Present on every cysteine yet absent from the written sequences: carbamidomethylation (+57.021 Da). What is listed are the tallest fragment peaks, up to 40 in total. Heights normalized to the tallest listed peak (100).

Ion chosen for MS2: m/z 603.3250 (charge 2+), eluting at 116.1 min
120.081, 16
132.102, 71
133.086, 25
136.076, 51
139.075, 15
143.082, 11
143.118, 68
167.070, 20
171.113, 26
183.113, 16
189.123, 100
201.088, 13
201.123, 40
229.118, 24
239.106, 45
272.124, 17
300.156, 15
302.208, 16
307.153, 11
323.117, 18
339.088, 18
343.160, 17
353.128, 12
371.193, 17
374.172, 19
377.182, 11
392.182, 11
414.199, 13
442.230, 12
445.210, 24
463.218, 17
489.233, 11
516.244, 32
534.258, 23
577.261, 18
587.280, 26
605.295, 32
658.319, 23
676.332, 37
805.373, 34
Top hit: EVYAAAAEVLGL
Match confidence: near certain
Mass error: +1.2 ppm | Bonds covered: 10 of 11 | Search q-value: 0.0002 | Species: Homo sapiens | Precursor neutral mass: 1204.635 Da | Order not shown by the fragments: E1-V2
Peak labels:
  132.102 y1
  136.076 imm(Y)
  143.082 int. AA
  171.113 y2-H2O
  189.123 y2
  201.088 int. AE
  201.123 a2
  229.118 b2
  272.124 int. AAE
  300.156 int. AEV
  302.208 y3
  343.160 int. AAAE
  371.193 int. AAEV
  374.172 b3-H2O
  377.182 int. YAAA
  392.182 b3
  445.210 b4-H2O
  463.218 b4
  516.244 b5-H2O
  534.258 b5
  587.280 b6-H2O
  605.295 b6
  658.319 b7-H2O
  676.332 b7
  805.373 b8

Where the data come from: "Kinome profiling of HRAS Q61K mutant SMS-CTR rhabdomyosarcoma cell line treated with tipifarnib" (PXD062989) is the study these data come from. Species of origin: Homo sapiens. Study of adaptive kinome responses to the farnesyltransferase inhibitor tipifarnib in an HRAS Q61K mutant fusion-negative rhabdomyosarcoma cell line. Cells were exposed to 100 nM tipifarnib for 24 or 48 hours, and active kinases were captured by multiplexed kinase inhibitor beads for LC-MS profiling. Conditions of this sample: strain: SMS-CTR; material: rhabdomyosarcoma cell line; genotype: HRAS Q61K mutant; extract: multiplexed kinase inhibitor bead enrichment. Peptides were produced with trypsin as the protease. Peptides were fragmented with HCD and the spectra were recorded on Q Exactive HF.